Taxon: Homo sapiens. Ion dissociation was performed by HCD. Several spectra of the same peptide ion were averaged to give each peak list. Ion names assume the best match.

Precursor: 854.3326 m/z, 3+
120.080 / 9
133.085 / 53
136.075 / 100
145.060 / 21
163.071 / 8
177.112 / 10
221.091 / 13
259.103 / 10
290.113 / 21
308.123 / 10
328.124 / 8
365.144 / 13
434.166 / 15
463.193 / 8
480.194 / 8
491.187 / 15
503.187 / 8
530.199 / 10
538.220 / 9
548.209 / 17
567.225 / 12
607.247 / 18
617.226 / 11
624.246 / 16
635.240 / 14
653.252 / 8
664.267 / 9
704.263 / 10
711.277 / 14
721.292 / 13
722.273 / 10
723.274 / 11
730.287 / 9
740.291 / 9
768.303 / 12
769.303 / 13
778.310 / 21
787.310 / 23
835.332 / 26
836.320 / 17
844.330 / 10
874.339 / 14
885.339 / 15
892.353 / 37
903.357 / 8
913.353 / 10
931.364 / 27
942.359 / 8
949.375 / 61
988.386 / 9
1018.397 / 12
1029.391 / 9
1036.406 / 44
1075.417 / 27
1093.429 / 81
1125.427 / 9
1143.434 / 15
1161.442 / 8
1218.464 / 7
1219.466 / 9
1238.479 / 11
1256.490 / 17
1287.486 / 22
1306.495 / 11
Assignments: {"163.071": "y2 +GS", "607.247": "y6", "664.267": "y7 +G", "721.292": "y8 +G", "778.310": "y9 +G", "835.332": "y10 +G", "892.353": "y11 +G", "949.375": "y12 +G", "1036.406": "y13 +S", "1093.429": "y14 +G", "1256.490": "y15 +Y", "145.060": "b2 +GS", "308.123": "b3 +Y", "365.144": "b4 +G", "653.252": "b8", "1161.442": "b14", "1218.464": "b15 +G", "874.339": "y11-H2O", "931.364": "y12-H2O", "1018.397": "y13-H2O", "1075.417": "y14-H2O", "1238.479": "y15-H2O", "290.113": "b3-H2O", "434.166": "b5-H2O", "491.187": "b6-H2O", "548.209": "b7-H2O", "635.240": "b8-H2O", "722.273": "b9-H2O", "885.339": "b10-H2O", "942.359": "b11-H2O", "1029.391": "b12-H2O", "1143.434": "b14-H2O", "1287.486": "b16-H2O", "1219.466": "b30-H2O^2", "221.091": "int. YG", "259.103": "int. GSGG", "136.075": "immonium Y"}
Top hit: GSYGSGGSSYGSGGGSYGSGGGGGGHGSYGS (almost certain, 99%)
Elemental formula: C103H141N33O45
Calculated mass: 2559.9759 Da
Matched intensity: 70%
Bond coverage: 17 of 30
Protein match: Keratin, type II cytoskeletal 1 (KRT1, P04264)
Order not fixed by the main ion series: G1-S2, S5-S8, S9-G14, H26-Y29, G30-S31